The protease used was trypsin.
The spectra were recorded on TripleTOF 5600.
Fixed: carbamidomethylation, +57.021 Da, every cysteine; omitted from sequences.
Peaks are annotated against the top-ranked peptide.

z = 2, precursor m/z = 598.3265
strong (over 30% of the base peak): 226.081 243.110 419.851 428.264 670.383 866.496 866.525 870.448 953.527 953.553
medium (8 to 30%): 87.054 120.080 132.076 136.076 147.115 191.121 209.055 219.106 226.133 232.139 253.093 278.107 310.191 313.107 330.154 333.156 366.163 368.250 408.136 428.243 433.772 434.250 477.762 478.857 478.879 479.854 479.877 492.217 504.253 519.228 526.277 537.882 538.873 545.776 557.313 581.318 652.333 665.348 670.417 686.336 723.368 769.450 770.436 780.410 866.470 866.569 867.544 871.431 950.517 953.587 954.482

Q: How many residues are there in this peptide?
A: The peptide has 11 residues.

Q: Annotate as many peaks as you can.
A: a1 at 87.054, b2-NH3 at 226.081, y2 at 232.139, b2 at 243.110, y4 at 428.264, y5 at 557.313, y6 at 670.383, y7 at 769.450, y8 at 866.496, y9 at 953.553

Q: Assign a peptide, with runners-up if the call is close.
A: NQSPVLEPVGR, 0.99

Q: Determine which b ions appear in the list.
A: b2.